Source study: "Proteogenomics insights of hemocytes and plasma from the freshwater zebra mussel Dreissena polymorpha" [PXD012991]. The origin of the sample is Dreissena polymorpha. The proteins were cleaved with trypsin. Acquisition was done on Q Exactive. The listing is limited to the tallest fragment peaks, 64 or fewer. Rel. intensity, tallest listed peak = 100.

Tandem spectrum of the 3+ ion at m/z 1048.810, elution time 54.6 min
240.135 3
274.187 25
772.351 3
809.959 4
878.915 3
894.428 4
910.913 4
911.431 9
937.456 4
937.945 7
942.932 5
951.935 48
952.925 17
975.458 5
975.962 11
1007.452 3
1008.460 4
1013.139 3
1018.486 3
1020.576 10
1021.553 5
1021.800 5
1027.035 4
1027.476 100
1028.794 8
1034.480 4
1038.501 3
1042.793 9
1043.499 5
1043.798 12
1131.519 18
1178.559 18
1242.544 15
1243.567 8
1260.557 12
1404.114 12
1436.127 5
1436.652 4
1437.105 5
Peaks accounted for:
274.19,y_2 +VR
937.46,y_8
1038.50,y_9 +T
942.93,y_16++
1007.45,y_17++ +E
1131.52,b_11
1260.56,b_12 +E
894.43,b_16++
951.94,b_17++ +D
1436.13,b_26++
1178.56,y_11-CH4SO
975.46,y_17-CH4SO++
1027.48,parent-CH4SO+++
975.96,y_17-CH4SO++ M+1
Assignment: AC[+57.0215]GGTVVNRTDELREEDM[+15.9949]GTGC[+57.0215]GLFEVR
Reliability: fairly confident, 90%
Modified residues: carbamidomethylation on C2, oxidation on M18 and carbamidomethylation on C22 | Chemical formula: C126H206N40O48S3 | Theoretical neutral mass: 3143.4070 Da | Intensity explained: 61% | Bond coverage: 7 of 27 | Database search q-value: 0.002 | Observed mass: 3143.408 Da | Order taken from the database: A1-D11, L13-E16, M18-G19, G21-E26, V27-R28